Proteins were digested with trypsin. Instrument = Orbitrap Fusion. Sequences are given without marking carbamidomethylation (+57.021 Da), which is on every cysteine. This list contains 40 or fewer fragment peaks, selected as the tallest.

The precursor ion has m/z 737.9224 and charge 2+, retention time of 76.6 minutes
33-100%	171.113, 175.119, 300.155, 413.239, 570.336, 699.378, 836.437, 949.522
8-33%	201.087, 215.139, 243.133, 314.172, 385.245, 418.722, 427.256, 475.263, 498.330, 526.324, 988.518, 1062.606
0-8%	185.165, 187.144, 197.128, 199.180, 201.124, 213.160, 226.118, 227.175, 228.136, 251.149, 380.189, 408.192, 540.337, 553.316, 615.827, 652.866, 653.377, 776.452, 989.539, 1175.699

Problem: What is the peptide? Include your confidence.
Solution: VAELILHEPQAVR (prob. 99%)

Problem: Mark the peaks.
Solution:
- y8, 949.52
- y7, 836.44
- y5, 570.34
- b3, 300.16
- b4, 413.24
- y6, 699.38
- b2, 171.11
- y1, 175.12
- y9, 1062.61
- y7^2+, 418.72
- internal AEL, 314.17
- b5, 526.32
- internal AELI, 427.26
- a4, 385.25
- a5, 498.33
- internal EL, 243.13
- internal EL-CO, 215.14
- y8^2+, 475.26
- internal AE, 201.09
- y10, 1175.70
- y11^2+, 652.87
- internal LH, 251.15
- internal LI-CO, 199.18
- internal PQ, 226.12
- internal LI, 227.18

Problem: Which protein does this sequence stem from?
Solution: dihydroneopterin aldolase (SPO1362, Q5LTQ1, Ruegeria pomeroyi), residues 103 to 115.

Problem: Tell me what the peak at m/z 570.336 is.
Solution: At m/z 570.336 the ion is y5, which denotes the last 5 residues (PQAVR), charge 1+.

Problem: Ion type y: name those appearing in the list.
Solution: y1, y5, y6, y7, y8, y9, y10 and y11.

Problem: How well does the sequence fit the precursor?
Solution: The error is -0.1 ppm relative to the theoretical m/z of 737.9225.